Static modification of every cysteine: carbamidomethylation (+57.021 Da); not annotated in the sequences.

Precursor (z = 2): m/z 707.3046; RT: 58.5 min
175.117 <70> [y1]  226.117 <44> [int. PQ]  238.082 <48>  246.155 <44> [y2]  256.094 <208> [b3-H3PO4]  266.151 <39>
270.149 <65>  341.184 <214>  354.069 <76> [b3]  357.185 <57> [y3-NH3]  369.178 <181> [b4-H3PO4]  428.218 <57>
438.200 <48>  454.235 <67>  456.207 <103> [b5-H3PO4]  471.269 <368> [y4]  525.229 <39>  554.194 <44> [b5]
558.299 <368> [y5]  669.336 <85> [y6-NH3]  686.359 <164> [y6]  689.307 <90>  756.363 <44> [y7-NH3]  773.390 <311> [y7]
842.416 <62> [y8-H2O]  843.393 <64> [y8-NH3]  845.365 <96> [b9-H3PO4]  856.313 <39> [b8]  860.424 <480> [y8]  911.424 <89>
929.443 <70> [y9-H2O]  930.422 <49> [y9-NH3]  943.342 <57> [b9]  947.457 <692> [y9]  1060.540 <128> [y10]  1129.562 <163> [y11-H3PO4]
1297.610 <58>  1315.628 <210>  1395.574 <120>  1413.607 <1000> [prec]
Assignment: GES[+79.9663]LSSSQSPQAR (99%)
Mods: phosphorylation on S3
Theoretical neutral mass: 1412.5933 Da
Explained intensity: 82%
Cleavages seen: 9 of 12
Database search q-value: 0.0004
Order taken from the database: G1-S3, P10-Q11

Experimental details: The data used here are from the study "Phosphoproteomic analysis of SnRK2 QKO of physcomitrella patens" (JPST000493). Phosphopeptide analysis by LC-MS/MS on a TripleTOF 5600; identification with Mascot and label-free quantification with Skyline. Experimental condition: organism: Physcomitrella patens. Digestion of the proteins employed trypsin. Acquired on TripleTOF 5600.